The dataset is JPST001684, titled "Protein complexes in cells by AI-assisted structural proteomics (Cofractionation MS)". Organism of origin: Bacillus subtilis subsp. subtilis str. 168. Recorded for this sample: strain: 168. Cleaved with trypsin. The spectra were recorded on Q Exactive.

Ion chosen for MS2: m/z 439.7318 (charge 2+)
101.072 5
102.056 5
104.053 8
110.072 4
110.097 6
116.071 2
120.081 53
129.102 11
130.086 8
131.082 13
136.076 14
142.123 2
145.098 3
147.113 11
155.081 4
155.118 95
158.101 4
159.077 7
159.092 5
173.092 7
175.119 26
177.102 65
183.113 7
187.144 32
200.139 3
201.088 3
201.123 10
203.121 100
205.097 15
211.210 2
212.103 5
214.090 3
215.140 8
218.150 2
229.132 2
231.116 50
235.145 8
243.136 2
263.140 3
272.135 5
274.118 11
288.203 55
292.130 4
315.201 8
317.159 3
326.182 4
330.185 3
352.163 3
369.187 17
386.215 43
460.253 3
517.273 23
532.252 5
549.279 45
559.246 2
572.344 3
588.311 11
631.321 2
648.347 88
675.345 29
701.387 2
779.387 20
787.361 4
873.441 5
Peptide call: VMVYPNR (99%)
Theoretical neutral mass: 877.4480 Da
Precursor error: +1.2 ppm
Intensity explained: 44%
Backbone bonds with an ion: 5 of 6
Source protein: Sorbitol dehydrogenase (gutB, Q06004)
Organism: Bacillus subtilis
Neutral mass: 877.449 Da
Order not shown by the fragments: P5-N6
Fragment annotation:
175.119 → y1
386.215 → y3
549.279 → y4
648.347 → y5
779.387 → y6
231.116 → b2
330.185 → b3
272.135 → y2-NH3
369.187 → y3-NH3
532.252 → y4-NH3
631.321 → y5-NH3
203.121 → a2
212.103 → int(PN)
235.145 → int(VY-CO)
263.140 → int(VY)
104.053 → M immonium
136.076 → Y immonium